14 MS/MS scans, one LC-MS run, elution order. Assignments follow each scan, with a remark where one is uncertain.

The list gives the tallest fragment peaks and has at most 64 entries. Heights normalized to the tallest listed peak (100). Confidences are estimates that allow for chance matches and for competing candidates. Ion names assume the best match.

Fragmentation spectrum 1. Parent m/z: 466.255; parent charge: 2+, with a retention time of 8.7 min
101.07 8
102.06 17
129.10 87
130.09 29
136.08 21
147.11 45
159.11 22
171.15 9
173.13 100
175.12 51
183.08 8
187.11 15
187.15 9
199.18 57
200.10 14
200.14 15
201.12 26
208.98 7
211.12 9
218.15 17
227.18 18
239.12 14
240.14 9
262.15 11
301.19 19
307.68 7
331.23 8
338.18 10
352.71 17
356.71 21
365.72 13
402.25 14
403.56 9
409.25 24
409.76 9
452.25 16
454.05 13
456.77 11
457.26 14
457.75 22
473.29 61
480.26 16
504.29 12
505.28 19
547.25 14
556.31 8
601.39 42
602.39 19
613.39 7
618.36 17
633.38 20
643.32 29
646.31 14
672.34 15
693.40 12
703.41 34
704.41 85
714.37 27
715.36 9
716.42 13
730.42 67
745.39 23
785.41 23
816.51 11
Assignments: no ion series assigned
Match: no reliable match
Precursor neutral mass: 930.495 Da

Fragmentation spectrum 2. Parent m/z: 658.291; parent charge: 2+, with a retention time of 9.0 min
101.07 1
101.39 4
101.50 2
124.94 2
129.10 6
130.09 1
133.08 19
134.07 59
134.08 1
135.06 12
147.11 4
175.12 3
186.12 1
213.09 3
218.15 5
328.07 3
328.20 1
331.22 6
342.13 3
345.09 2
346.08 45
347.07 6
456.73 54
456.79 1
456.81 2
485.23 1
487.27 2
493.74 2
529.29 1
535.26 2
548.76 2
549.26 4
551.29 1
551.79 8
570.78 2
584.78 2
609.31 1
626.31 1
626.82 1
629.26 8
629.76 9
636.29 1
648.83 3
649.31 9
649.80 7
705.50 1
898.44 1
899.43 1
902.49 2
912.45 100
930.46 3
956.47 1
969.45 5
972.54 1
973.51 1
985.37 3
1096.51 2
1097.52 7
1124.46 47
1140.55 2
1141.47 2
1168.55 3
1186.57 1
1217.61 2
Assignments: no ion series assigned
Match: no confident match
Precursor neutral mass: 1314.567 Da

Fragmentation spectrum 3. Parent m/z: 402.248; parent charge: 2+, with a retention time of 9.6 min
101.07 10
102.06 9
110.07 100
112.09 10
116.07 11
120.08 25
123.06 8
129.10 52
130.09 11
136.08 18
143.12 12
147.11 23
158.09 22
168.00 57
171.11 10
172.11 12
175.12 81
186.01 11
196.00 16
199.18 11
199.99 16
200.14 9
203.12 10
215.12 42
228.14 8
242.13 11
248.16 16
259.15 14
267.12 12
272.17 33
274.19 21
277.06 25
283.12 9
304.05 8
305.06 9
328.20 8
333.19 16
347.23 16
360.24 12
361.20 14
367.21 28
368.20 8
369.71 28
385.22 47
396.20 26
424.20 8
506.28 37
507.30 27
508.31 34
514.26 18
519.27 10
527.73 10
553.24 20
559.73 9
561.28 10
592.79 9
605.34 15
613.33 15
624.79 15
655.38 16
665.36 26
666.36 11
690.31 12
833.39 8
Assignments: no ion series assigned
Match: no peptide assigned
Precursor neutral mass: 802.481 Da

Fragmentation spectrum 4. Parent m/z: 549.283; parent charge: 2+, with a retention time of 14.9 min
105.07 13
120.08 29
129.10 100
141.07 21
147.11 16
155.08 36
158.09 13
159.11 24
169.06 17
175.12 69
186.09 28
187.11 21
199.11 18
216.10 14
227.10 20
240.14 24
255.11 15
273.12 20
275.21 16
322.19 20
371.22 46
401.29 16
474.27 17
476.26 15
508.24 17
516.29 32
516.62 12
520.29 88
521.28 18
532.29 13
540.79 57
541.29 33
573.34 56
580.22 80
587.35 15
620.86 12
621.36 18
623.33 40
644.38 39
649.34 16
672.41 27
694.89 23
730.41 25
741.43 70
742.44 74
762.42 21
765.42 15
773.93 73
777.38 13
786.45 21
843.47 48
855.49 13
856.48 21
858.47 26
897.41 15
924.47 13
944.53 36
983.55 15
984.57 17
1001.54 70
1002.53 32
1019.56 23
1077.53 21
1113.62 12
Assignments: no ion series assigned
Match: no confident match
Precursor neutral mass: 1096.551 Da

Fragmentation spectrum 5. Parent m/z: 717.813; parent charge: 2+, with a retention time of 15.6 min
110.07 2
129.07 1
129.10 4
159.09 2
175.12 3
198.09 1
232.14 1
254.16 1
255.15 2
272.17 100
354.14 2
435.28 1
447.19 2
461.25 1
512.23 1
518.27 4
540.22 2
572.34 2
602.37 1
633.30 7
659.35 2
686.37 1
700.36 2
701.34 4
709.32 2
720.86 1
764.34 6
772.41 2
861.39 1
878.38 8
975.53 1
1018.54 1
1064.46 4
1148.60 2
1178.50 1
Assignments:
y1 +R 175.12
y2 +G 232.14
imm W 159.09
Match: ENEMDNWGK(+42.01)GGR
Certainty: long shot
Next best: (+42.01)-ENEMDNWGKGGR (long shot)
Precursor neutral mass: 1433.611 Da

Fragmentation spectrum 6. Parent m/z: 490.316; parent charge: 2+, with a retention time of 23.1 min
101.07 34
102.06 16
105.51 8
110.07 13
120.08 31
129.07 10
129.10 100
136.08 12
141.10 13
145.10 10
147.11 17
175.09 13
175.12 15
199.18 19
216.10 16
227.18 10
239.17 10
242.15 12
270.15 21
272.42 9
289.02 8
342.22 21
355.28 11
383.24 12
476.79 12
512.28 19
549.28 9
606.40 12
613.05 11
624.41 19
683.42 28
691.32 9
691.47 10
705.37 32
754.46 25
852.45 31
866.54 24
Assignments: no ion series assigned
Match: unassigned
Precursor neutral mass: 978.617 Da

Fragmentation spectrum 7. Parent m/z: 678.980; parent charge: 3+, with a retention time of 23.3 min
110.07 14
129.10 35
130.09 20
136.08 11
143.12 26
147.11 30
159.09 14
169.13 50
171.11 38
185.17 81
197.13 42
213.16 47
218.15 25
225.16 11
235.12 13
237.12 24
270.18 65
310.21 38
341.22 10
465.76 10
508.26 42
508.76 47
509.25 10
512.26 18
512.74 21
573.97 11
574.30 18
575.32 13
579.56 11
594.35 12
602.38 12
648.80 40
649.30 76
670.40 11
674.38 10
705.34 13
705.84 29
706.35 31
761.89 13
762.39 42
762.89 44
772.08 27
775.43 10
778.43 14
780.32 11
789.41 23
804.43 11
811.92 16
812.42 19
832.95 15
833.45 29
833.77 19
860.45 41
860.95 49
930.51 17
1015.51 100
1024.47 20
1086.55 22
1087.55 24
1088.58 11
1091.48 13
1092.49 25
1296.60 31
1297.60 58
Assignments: no ion series assigned
Match: not identified
Precursor neutral mass: 2033.918 Da

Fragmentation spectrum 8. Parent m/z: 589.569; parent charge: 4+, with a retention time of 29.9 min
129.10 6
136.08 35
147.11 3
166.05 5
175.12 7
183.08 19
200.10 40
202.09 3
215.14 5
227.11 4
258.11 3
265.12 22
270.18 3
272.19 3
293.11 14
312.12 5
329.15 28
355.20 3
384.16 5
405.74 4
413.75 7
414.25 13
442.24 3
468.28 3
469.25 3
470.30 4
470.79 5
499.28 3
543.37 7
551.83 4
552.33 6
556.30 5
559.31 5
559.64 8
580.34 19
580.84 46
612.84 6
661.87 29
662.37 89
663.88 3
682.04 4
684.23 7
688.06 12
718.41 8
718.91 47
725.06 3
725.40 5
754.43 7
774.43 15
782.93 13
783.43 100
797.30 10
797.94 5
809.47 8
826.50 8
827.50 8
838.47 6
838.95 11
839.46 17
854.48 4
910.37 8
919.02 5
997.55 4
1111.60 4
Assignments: no ion series assigned
Match: none found
Precursor neutral mass: 2354.247 Da

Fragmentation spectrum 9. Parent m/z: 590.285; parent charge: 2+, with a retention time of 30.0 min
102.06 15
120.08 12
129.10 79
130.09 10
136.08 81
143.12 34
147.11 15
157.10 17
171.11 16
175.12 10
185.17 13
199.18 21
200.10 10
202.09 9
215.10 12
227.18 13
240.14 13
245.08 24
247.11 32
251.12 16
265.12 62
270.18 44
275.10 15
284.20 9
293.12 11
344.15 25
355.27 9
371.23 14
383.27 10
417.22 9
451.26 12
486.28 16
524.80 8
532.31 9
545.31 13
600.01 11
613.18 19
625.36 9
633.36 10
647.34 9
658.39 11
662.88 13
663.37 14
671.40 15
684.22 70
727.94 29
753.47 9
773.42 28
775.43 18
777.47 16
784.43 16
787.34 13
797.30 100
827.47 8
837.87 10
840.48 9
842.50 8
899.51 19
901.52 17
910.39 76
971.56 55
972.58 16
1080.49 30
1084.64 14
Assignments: no ion series assigned
Match: unassigned
Precursor neutral mass: 1178.555 Da

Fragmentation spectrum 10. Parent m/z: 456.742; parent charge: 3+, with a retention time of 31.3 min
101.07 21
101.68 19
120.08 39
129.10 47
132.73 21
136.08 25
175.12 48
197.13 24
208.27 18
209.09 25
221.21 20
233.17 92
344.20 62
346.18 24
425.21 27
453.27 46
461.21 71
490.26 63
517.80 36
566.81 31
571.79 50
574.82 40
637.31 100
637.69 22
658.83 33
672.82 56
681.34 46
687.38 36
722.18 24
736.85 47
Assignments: no ion series assigned
Match: not identified
Precursor neutral mass: 1367.204 Da

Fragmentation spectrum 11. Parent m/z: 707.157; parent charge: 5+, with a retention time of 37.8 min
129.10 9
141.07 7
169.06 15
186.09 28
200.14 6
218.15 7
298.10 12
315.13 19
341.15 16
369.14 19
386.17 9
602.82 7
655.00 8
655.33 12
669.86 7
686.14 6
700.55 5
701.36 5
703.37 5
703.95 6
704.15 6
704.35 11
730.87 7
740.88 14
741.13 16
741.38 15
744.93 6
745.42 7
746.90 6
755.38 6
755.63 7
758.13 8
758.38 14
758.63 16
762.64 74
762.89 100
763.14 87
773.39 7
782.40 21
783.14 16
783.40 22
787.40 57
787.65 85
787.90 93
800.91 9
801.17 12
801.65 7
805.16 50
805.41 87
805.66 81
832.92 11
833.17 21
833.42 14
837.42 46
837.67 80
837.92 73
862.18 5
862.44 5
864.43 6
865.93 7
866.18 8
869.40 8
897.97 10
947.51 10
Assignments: no ion series assigned
Match: unassigned
Precursor neutral mass: 3530.749 Da

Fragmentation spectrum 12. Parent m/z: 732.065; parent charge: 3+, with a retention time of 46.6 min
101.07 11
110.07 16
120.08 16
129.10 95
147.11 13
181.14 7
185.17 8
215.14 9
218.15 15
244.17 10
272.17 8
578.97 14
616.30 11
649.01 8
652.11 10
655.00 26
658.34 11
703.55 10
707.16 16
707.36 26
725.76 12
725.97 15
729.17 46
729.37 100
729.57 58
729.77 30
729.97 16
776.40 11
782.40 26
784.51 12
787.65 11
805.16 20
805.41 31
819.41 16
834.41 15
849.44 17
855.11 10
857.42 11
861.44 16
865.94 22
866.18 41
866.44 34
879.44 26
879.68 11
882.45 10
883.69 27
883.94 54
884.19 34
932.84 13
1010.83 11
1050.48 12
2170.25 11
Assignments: no ion series assigned
Match: no peptide assigned
Precursor neutral mass: 2193.173 Da

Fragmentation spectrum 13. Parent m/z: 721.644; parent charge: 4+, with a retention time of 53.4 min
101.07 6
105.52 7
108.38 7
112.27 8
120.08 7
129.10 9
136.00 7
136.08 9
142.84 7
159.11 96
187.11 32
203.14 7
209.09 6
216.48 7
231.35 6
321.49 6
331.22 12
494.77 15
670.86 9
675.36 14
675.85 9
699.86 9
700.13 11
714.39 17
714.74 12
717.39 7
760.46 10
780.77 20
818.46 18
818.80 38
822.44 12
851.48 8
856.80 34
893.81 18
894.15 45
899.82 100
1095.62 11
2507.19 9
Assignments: no ion series assigned
Match: no reliable match
Precursor neutral mass: 2882.547 Da

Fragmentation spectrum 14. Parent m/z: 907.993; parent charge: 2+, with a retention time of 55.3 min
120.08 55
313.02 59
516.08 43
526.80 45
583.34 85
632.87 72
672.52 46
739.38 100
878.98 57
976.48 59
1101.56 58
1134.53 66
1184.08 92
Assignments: no ion series assigned
Match: unassigned
Precursor neutral mass: 1813.971 Da

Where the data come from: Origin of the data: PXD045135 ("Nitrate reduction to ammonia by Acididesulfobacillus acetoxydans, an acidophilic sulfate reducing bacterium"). Species: Acididesulfobacillus acetoxydans. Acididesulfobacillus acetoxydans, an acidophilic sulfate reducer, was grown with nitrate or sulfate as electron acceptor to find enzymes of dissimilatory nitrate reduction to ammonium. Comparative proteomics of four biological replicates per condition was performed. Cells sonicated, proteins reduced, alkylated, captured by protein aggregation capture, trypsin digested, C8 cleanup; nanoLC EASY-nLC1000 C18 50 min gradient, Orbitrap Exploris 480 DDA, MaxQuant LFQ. Sample conditions: strain: DSM 29876; material: cells; medium: anoxic basal medium with glycerol and yeast extract; time: mid-exponential phase; treatment: sulfate as electron acceptor (20 mM sulfate). Proteins were cut into peptides with trypsin. Instrument: Orbitrap Exploris 480 (fragmentation by HCD).